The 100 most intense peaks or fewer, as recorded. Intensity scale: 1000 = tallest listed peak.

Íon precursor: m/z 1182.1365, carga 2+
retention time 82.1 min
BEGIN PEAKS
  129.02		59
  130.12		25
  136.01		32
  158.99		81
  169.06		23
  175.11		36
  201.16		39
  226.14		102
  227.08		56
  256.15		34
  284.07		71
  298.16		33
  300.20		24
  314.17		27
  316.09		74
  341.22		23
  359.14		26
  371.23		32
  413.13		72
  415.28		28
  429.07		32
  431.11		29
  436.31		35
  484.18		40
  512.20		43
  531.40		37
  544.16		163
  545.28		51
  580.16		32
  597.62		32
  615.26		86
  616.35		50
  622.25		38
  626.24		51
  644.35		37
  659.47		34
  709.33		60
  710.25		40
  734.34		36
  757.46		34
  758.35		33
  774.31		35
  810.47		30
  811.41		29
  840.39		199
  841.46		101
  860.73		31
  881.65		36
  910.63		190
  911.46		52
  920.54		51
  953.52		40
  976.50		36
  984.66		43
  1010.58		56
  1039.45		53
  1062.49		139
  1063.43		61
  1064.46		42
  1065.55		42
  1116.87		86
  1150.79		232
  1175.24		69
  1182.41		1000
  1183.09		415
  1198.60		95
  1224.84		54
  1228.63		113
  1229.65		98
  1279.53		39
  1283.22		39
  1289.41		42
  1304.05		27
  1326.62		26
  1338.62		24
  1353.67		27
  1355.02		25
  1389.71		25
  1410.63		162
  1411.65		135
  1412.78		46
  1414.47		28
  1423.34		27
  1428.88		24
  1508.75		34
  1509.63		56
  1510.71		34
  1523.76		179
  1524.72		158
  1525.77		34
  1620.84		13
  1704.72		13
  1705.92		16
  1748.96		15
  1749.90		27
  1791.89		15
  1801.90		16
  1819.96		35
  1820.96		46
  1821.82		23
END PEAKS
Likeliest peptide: AELLRQVAESTPDIPKAPWEI
Confidence: 99%
Mods: none
Chemical formula: C107H171N27O33
Calculated monoisotopic mass: 2362.2533 Da
Error: +2.2 ppm
Peak labels:
| m/z | ion |
|---|---|
| 158.99 | immonium W |
| 201.16 | b2 |
| 314.17 | b3 |
| 544.16 | y4 |
| 545.28 | y4 13C |
| 615.26 | y5 |
| 810.47 | b7 |
| 840.39 | y7 |
| 841.46 | y7 13C |
| 910.63 | b17²⁺ |
| 953.52 | y8 |
| 1010.58 | b9 |
| 1198.60 | b11 |
| 1353.67 | y12 |
| 1410.63 | b13 |
| 1411.65 | b13 13C |
| 1523.76 | b14 |
| 1524.72 | b14 13C |
| 1620.84 | b15 |
| 1748.96 | b16 |
| 1791.89 | a17 |
| 1801.90 | b17-H2O |
| 1819.96 | b17 |
| 1820.96 | b17 13C |

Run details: Enzymatic digestion was performed using trypsin. Data were collected with HCD fragmentation on Orbitrap Fusion. MS2 resolution: low (0.5 m/z tolerance).